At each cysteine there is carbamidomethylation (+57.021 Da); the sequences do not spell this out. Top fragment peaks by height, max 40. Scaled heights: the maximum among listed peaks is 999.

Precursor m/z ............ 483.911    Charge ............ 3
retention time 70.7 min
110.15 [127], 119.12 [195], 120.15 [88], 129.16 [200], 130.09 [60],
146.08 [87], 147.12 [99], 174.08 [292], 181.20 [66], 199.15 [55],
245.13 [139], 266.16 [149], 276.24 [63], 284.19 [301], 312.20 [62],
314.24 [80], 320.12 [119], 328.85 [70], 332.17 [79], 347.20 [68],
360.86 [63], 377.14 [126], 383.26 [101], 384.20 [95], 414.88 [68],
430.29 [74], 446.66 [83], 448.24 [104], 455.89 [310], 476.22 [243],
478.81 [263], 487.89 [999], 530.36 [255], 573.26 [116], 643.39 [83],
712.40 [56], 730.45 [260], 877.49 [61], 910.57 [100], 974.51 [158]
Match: TW[Dioxidation]GVPM[Oxidation]SLFVHK
Reliability: 0.90
Close rivals: n/a
Formula: C67H100N16O18S
Bonds covered: 10 of 11
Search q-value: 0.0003
Precursor neutral mass: 1448.711 Da
Assigned peaks:
110.15 [127] H immonium, 119.12 [195] ?, 120.15 [88] ?, 129.16 [200] y1-H2O, 130.09 [60] ?,
146.08 [87] ?, 147.12 [99] y1, 174.08 [292] ?, 181.20 [66] ?, 199.15 [55] ?,
245.13 [139] ?, 266.16 [149] ?, 276.24 [63] ?, 284.19 [301] y2, 312.20 [62] ?,
314.24 [80] ?, 320.12 [119] b2, 328.85 [70] ?, 332.17 [79] ?, 347.20 [68] ?,
360.86 [63] b6(2+), 377.14 [126] b3, 383.26 [101] y3, 384.20 [95] ?, 414.88 [68] ?,
430.29 [74] y7-H2O(2+), 446.66 [83] ?, 448.24 [104] a4, 455.89 [310] ?, 476.22 [243] b4,
478.81 [263] y8-H2O(2+), 487.89 [999] y8(2+), 530.36 [255] y4, 573.26 [116] b5, 643.39 [83] y5,
712.40 [56] y6-H2O, 730.45 [260] y6, 877.49 [61] y7, 910.57 [100] ?, 974.51 [158] y8

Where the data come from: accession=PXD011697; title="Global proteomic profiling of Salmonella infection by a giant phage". Digest: trypsin. These spectra were measured on Orbitrap Fusion Lumos. Expect fragment mass errors of up to 0.5 m/z.